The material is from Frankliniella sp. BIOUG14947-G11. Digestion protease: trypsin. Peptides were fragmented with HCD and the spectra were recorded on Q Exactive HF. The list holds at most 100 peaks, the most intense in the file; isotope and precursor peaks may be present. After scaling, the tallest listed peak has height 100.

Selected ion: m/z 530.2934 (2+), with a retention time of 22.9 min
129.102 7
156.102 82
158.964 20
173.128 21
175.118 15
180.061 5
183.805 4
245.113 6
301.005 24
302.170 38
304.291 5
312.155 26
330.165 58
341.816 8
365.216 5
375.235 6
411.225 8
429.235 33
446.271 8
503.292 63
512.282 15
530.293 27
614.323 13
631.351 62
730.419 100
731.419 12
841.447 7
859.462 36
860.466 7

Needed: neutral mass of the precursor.
1058.572 Da = 2 × (m/z − 1.00728).

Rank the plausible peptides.
K[Lactyl]EVQGASLR
Certainty: 0.90

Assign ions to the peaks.
- y1+, 175.118
- y3+, 375.235
- y4+, 446.271
- y5+, 503.292
- y6+, 631.351
- y7+, 730.419
- y8+, 859.462
- b2+, 330.165
- b3+, 429.235
- y8-H2O+, 841.447
- b2-H2O+, 312.155
- b3-H2O+, 411.225
- a1+, 173.128
- a2+, 302.170
- prec++, 530.293
- y7+ 13C, 731.419
- y8+ 13C, 860.466

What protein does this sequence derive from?
Glycerol-3-phosphate dehydrogenase (LOC113204853, A0A9C6U246, Frankliniella occidentalis), residues 260 to 268.

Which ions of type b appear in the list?
b2 and b3.

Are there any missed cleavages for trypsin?
Zero.

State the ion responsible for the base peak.
The ion y7+ accounts for m/z 730.419: the last 7 residues (VQGASLR), charge 1+.